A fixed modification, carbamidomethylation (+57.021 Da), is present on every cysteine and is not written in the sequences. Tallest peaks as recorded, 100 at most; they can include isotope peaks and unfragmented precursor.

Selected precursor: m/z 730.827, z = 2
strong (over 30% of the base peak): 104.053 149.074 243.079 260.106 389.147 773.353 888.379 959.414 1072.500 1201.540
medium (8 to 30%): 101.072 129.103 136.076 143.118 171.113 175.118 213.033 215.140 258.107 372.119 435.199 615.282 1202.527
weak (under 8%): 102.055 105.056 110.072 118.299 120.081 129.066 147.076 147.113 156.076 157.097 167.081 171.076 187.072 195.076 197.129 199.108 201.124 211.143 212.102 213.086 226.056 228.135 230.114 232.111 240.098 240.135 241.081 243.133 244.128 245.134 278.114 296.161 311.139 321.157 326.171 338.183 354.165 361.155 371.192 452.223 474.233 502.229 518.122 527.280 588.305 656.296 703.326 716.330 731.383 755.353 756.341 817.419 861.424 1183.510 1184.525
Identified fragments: 175.118 is y1 | 338.183 is y2 | 452.223 is y3 | 615.282 is y4 | 716.330 is y5 | 773.353 is y6 | 888.379 is y7 | 959.414 is y8 | 1072.500 is y9 | 1201.540 is y10 | 260.106 is b2 | 389.147 is b3 | 502.229 is b4 | 321.157 is y2-NH3 | 435.199 is y3-NH3 | 656.296 is y11-H2O++ | 243.079 is b2-NH3 | 372.119 is b3-NH3 | 232.111 is a2 | 361.155 is a3 | 474.233 is a4 | 187.072 is int. AD | 215.140 is int. EI-CO | 230.114 is int. QE-CO | 240.098 is int. QE-H2O | 243.133 is int. EI | 258.107 is int. QE | 278.114 is int. YN | 371.192 is int. QEI | 101.072 is imm(Q) | 102.055 is imm(E) | 104.053 is imm(M) | 136.076 is imm(Y) | 105.056 is imm(M) M+1
Assignment: MQEIADGTYNYR
Certainty: confident
Molecular formula: C62H93N17O22S; Matched intensity: 76%; Backbone bonds with an ion: 10 of 11; Observed mass: 1459.639 Da; Order not fixed by the main ion series: M1-Q2

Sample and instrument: The biological source of the sample is Saccharomycopsis capsularis. Experimental condition: strain: NRRL Y-17639; genotype: wild type; material: cells; medium: YPD agar; time: vegetative growth, 3 days. Digested with trypsin. Instrument used: Q Exactive. These are deconvoluted peaks, so an ion of higher charge, the precursor included, can appear at its 1+ m/z.